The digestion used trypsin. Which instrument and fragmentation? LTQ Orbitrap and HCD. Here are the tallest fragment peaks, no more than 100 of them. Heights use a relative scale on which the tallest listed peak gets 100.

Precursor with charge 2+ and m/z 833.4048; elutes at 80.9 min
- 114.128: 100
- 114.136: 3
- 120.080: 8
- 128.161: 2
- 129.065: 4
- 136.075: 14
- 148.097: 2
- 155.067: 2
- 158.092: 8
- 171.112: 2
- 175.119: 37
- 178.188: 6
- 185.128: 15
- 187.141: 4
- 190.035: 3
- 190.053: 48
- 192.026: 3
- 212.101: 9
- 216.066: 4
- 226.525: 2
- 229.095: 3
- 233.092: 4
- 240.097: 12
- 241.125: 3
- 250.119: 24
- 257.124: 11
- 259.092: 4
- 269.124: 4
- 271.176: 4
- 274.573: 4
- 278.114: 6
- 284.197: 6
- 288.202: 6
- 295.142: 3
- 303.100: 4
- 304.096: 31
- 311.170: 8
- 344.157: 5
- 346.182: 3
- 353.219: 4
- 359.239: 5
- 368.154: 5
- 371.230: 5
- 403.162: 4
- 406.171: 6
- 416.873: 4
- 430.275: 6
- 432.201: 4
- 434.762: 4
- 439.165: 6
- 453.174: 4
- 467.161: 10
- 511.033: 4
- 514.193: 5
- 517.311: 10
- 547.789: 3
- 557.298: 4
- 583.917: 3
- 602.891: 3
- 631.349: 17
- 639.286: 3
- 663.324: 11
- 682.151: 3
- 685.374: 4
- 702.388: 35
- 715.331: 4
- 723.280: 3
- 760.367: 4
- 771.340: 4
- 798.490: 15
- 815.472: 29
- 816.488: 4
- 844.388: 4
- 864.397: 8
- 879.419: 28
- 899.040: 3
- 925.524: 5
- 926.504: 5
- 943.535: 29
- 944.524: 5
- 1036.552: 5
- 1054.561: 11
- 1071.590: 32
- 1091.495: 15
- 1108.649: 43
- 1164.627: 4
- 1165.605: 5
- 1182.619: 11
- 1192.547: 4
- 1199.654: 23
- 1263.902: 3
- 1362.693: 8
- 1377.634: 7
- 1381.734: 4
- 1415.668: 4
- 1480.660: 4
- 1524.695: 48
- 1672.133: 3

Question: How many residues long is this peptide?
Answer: The peptide has 14 residues.

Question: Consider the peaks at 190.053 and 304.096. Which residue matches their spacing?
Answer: Between the peaks lies a gap of 114.043, matching asparagine (N), for which the residue mass is 114.043.

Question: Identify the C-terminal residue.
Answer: The residue is arginine (R).

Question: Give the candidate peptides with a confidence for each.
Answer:
#1 [Acetyl]-M[Oxidation]NYQQQLANSAAIR 0.99

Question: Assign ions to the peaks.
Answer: 190.053 [b1], 175.119 [y1], 702.388 [y7], 1071.590 [y10], 304.096 [b2], 943.535 [y9], 815.472 [y8], 250.119 [internal NY-CO], 1199.654 [y11], 631.349 [y6], 185.128 [internal LA], 136.075 [imm(Y)], 240.097 [b2-CH4SO], 1182.619 [y11-NH3], 257.124 [internal QQ], 1054.561 [y10-NH3], 467.161 [b3], 517.311 [y5], 1362.693 [y12], 158.092 [y1-NH3], 406.171 [internal NYQ], 288.202 [y2], 439.165 [a3], 278.114 [internal NY], 430.275 [y4], 359.239 [y3], 925.524 [y9-H2O], 926.504 [y9-NH3], 344.157 [internal ANSA], 685.374 [y7-NH3], 271.176 [y2-NH3], 403.162 [b3-CH4SO], 723.280 [b5]